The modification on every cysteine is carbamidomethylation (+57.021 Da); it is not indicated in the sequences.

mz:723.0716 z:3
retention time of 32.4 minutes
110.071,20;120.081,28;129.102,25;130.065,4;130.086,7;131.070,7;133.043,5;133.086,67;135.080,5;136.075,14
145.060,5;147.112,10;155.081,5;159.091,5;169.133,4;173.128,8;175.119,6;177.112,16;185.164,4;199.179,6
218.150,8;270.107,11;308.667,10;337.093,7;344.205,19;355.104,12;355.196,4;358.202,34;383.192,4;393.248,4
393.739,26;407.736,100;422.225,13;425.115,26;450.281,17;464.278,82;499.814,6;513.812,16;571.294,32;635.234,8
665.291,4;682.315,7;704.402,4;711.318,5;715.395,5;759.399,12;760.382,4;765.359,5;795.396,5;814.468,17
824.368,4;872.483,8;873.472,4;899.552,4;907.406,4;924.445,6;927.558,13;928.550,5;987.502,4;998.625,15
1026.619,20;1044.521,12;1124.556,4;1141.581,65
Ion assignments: 110.071 immonium H, 129.102 y1-H2O, 130.086 y1-NH3, 147.112 y1, 155.081 int PG, 218.150 y2, 270.107 int PGD, 308.667 b6^2, 358.202 b7^2, 383.192 int PGDL, 393.248 int PPVV, 407.736 b8^2, 422.225 b4, 464.278 b9^2, 513.812 b10^2, 571.294 y11^2, 715.395 b7, 759.399 y7, 814.468 b8, 872.483 y8, 899.552 a9, 927.558 b9, 987.502 y9, 998.625 a10, 1026.619 b10, 1044.521 y10, 1124.556 y11-NH3, 1141.581 y11
Top hit: AGRHPPVVLVPGDLGNQLEAK
Confidence: 0.99
Could also be: none found
Mods: none; Theoretical neutral mass: 2166.1909 Da; Matched intensity: 61%; Bond coverage: 12 of 20; Precursor neutral mass: 2166.193 Da; Residues the ladder does not order: A1-H4, G15-E19

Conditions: The sample analysed here came from Homo sapiens. Conditions of this sample: material: urine; clinical group: healthy; extract: protein fraction (ultrafiltration retentate, digested); fraction: fraction 7-9; method: LC-MS/MS, Q Exactive. Tandem mass spectra were obtained by HCD.